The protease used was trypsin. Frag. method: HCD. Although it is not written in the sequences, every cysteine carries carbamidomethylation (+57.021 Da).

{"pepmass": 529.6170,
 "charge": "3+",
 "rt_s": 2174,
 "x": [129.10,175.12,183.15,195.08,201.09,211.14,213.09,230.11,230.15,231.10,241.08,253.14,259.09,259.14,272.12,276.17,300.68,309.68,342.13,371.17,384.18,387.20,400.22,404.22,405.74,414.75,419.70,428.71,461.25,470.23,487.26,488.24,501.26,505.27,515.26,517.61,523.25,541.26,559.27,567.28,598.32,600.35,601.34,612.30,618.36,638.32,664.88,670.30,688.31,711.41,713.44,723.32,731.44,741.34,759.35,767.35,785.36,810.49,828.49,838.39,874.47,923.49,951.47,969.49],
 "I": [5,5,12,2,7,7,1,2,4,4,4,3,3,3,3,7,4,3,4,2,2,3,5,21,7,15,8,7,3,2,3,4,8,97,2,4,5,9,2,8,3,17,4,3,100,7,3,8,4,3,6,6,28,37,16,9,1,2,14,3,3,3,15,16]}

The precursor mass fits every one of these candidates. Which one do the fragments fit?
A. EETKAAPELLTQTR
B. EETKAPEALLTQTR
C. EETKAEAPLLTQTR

It is C, EETKAEAPLLTQTR. Compare the matched b and y ions: 14 for A, 15 for B and 17 for C.

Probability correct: 0.99
Assignments: 175.12 is y1 | 183.15 is PL-CO internal | 201.09 is AE internal | 211.14 is PL internal | 230.11 is TQ internal | 230.15 is TK internal | 231.10 is a2 | 241.08 is b2-H2O | 253.14 is y4²⁺ | 259.09 is b2 | 259.14 is y2-NH3 | 272.12 is AEA internal | 276.17 is y2 | 300.68 is y5-H2O²⁺ | 309.68 is y5²⁺ | 342.13 is b3-H2O | 371.17 is b7-H2O²⁺ | 387.20 is y3-NH3 | 400.22 is KAEA internal | 404.22 is y3 | 405.74 is y7-H2O²⁺ | 414.75 is y7²⁺ | 419.70 is b8-H2O²⁺ | 428.71 is b8²⁺ | 487.26 is y4-H2O | 505.27 is y4 | 541.26 is b5-H2O | 559.27 is b5 | 600.35 is y5-H2O | 618.36 is y5 | 664.88 is y12²⁺ | 670.30 is b6-H2O | 688.31 is b6 | 731.44 is y6 | 741.34 is b7-H2O | 759.35 is b7 | 828.49 is y7 | 838.39 is b8-H2O | 951.47 is b9-H2O | 969.49 is b9